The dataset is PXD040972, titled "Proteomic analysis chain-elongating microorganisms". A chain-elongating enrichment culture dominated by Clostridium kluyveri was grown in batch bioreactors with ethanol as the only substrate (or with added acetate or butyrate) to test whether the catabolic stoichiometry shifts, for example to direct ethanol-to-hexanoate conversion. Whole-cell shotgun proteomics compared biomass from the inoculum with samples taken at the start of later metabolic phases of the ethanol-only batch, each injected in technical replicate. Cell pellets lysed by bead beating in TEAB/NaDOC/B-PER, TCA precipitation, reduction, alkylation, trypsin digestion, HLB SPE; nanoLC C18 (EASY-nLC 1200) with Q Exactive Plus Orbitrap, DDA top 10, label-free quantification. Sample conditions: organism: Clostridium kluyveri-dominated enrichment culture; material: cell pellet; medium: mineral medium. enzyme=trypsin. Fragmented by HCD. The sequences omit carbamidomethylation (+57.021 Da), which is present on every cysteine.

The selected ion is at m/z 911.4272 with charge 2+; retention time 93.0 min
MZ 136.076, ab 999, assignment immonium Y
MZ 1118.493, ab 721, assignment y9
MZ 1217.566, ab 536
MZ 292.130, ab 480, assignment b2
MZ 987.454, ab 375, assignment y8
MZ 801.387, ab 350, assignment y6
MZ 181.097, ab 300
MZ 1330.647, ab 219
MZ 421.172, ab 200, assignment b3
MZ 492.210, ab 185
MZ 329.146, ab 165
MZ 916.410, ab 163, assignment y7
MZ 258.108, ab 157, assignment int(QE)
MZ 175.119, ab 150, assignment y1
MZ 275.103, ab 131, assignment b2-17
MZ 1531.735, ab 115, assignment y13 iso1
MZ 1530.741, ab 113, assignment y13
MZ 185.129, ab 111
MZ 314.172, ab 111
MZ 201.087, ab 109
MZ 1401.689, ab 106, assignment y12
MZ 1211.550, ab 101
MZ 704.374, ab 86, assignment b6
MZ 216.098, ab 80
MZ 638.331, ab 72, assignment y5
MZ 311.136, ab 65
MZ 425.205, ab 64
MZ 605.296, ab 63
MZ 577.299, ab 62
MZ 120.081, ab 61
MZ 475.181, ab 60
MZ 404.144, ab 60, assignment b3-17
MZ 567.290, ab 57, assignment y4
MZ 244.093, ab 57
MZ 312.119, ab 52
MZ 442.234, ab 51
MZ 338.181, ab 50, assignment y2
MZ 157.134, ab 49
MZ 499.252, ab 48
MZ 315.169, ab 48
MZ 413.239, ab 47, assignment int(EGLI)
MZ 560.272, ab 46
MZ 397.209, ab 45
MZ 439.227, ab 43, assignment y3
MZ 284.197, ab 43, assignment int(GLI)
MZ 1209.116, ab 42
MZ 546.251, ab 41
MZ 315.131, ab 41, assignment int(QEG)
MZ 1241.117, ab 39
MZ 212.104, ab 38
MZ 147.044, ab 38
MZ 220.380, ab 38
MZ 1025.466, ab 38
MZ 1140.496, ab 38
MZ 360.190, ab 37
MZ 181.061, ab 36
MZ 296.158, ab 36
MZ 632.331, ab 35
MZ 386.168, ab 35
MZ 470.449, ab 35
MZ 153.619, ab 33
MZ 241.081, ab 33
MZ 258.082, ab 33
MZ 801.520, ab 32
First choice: YQEGLIMADYAQTYR
Reliability: very strong
PTMs: none | Calculated monoisotopic mass: 1820.8403 Da | Error: -0.3 ppm | Intensity explained: 58% | Cleavages seen: 11 of 14 | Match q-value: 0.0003 | Stretches of unproven order: Y1-Q2, G4-I6